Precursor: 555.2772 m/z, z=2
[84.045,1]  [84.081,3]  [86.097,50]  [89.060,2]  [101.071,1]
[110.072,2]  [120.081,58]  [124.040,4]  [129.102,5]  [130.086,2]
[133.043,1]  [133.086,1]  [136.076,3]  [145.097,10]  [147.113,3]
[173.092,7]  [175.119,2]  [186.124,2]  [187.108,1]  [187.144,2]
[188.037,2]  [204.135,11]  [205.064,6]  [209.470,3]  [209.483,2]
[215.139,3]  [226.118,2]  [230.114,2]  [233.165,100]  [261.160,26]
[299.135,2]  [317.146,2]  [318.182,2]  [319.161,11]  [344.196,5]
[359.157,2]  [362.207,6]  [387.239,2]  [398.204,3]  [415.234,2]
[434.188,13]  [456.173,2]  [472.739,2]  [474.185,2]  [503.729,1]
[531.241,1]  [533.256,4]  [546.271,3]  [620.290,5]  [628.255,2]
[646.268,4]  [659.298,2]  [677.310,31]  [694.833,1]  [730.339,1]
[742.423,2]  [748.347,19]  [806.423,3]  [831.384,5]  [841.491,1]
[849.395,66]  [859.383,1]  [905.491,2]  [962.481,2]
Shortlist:
- FITAGSVDDGK 0.99
Formula: C48H76N12O18
Theoretical neutral mass: 1108.5401 Da
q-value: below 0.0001
Protein: sulfate adenylyltransferase (cysN1, Q0K7F0)
Species: Cupriavidus necator
Matched peaks: a2+ 233.165 | y9+ 849.395 | imm F 120.081 | imm L/I 86.097 | y7+ 677.310 | b2+ 261.160 | y8+ 748.347 | y4+ 434.188 | y3+ 319.161 | y2+ 204.135 | TA-CO internal 145.097 | TA internal 173.092 | b3+ 362.207 | y9-H2O+ 831.384 | y6+ 620.290 | b3-H2O+ 344.196 | y1-H2O+ 129.102 | y5+ 533.256 | IT internal 215.139 | y1+ 147.113 | p-H2O++ 546.271 | imm K-NH3 84.081 | y10-H2O++ 472.739 | y7-H2O+ 659.298 | b4-H2O+ 415.234 | TAGS internal 317.146 | y10+ 962.481 | y2-H2O+ 186.124 | IT-CO internal 187.144 | y1-NH3+ 130.086 | TAG internal 230.114 | GSVD internal 359.157 | y2-NH3+ 187.108 | y8-H2O+ 730.339

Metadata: Organism(s): Cupriavidus necator H16. Bead-beating lysis in urea/TEAB, DTT reduction, chloroacetamide alkylation, Lys-C and trypsin digestion, SPE cleanup; nanoLC C18 (50 cm) 90 min gradient on Q Exactive HF, data-dependent top-8 acquisition, label-free. Sample details: strain: H16 (DSM 428); genome: GCA_000009285.2; material: whole cells; setting: chemostat steady state; medium: minimal medium, ammonium limitation (fructose carbon source); dilution rate: 0.25 per hour. The protease used was trypsin. Tandem mass spectra were obtained on Q Exactive HF by means of HCD fragmentation.